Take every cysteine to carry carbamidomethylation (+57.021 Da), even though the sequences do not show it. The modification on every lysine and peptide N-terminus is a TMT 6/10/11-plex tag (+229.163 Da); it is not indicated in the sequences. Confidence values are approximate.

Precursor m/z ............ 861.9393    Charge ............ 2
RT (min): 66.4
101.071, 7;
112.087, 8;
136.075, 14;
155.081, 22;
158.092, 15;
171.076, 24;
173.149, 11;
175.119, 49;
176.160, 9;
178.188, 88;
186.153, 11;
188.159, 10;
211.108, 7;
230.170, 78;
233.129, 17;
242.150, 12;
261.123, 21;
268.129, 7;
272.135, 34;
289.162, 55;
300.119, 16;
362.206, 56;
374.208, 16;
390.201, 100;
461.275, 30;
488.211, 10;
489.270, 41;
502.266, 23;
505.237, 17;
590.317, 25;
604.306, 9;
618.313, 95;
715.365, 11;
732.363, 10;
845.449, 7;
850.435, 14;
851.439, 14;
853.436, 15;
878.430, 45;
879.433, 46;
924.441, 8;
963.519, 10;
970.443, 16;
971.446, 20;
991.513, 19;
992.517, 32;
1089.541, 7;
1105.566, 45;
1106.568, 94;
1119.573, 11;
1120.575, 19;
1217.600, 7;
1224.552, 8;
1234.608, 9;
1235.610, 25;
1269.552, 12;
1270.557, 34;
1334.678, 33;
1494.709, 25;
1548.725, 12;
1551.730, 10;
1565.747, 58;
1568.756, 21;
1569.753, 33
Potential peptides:
* CVEPYIQVSENR | 0.99
PTMs: only the fixed ones; Theoretical neutral mass: 1721.8610 Da; Error: +1.8 ppm; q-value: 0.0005; Protein match: EGF-containing fibulin-like extracellular matrix protein 2 (EFEMP2, O95967); Protein positions: 315-326; Species: Homo sapiens; Order not fixed by the main ion series: S9-E10
What each peak is: 390.201 (b1+) | 618.313 (b3+) | 230.170 (cleaved tag) | 362.206 (a1+) | 289.162 (y2+) | 175.119 (y1+) | 879.433 (b5+ isotope) | 1105.566 (y9+) | 878.430 (b5+) | 489.270 (b2+) | 272.135 (y2-NH3+) | 461.275 (a2+) | 590.317 (a3+) | 502.266 (internal PYIQ) | 261.123 (internal PY) | 991.513 (b6+) | 233.129 (internal PY-CO) | 505.237 (y4+) | 374.208 (internal PYI) | 158.092 (y1-NH3+) | 851.439 (a5+ isotope) | 850.435 (a5+) | 136.075 (Imm-Y) | 242.150 (internal IQ) | 1119.573 (b7+) | 715.365 (b4+) | 732.363 (y6+) | 488.211 (y4-NH3+) | 963.519 (a6+) | 604.306 (y5+) | 1234.608 (y10+) | 112.087 (Imm-R-NH3) | 845.449 (y7+) | 101.071 (Imm-Q)

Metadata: The sample was prepared from Homo sapiens. Proteins were proteolysed with trypsin. The peptide ions were fragmented by HCD; the mass spectrometer was Q Exactive.